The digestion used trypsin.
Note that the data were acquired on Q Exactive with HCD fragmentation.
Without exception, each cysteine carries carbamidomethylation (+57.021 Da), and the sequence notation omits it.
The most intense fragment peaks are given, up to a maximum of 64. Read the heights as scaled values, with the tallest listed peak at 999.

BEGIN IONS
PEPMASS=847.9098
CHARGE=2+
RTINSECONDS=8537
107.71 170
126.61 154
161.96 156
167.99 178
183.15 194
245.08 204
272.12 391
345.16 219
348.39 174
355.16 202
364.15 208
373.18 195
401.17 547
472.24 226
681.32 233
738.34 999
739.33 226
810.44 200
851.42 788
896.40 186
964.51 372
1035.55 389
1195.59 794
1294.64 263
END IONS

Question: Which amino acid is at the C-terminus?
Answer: Lysine (K).

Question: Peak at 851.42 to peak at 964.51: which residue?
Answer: The peaks are 113.09 apart, matching leucine or isoleucine (L/I) with residue mass 113.08.

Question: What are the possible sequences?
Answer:
  VGDEVCALLGGGGYAEK: 99%

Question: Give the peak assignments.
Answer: 245.08 (int DE); 272.12 (b(3)+); 345.16 (int CAL); 401.17 (b(4)+); 681.32 (y(7)+); 738.34 (y(8)+); 851.42 (y(9)+); 964.51 (y(10)+); 1035.55 (y(11)+); 1195.59 (y(12)+); 1294.64 (y(13)+)

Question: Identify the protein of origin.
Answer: Enoyl reductase (ER) domain-containing protein (LOC112289939, A9SWH3), residues 81 to 97.

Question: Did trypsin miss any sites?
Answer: It has none.